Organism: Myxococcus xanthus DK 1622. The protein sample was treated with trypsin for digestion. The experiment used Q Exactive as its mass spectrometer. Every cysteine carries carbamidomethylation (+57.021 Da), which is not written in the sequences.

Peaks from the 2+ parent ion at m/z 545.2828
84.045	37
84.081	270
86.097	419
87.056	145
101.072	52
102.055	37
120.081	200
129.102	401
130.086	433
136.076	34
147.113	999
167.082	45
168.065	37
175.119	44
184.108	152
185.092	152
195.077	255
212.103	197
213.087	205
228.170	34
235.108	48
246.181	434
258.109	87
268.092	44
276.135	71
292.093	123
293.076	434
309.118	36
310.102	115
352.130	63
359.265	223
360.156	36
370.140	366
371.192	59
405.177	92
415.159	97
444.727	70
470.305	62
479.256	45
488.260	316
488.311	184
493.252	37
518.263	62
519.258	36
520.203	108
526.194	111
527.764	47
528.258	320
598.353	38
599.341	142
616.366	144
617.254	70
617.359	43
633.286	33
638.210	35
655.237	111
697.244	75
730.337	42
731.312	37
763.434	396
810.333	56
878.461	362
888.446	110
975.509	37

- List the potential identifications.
  NPDFQELVK (0.99)

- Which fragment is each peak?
  84.045 imm(E-H2O), 84.081 imm(K-NH3), 86.097 imm(L/I), 87.056 a1, 101.072 imm(Q), 102.055 imm(E), 120.081 imm(F), 129.102 y1-H2O, 130.086 y1-NH3, 147.113 y1, 184.108 a2, 185.092 internal PD-CO, 195.077 b2-NH3, 212.103 b2, 213.087 internal PD, 228.170 y2-H2O, 246.181 y2, 258.109 internal QE, 276.135 internal FQ, 309.118 b3-H2O, 310.102 b3-NH3, 359.265 y3, 360.156 internal PDF, 371.192 internal QEL, 405.177 internal FQE, 479.256 y8-H2O²⁺, 488.260 y8²⁺, 488.311 y4, 518.263 internal FQEL, 520.203 internal DFQE, 598.353 y5-H2O, 599.341 y5-NH3, 616.366 y5, 617.254 internal PDFQE, 730.337 internal PDFQEL, 763.434 y6, 878.461 y7, 975.509 y8

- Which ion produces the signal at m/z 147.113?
  Ion: y1. m/z: 147.113. Corresponds to the last residue (K), charge 1+.

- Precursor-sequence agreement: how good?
  By calculation the m/z is 545.2824, which means an error of +0.8 ppm.

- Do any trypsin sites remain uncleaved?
  It has none.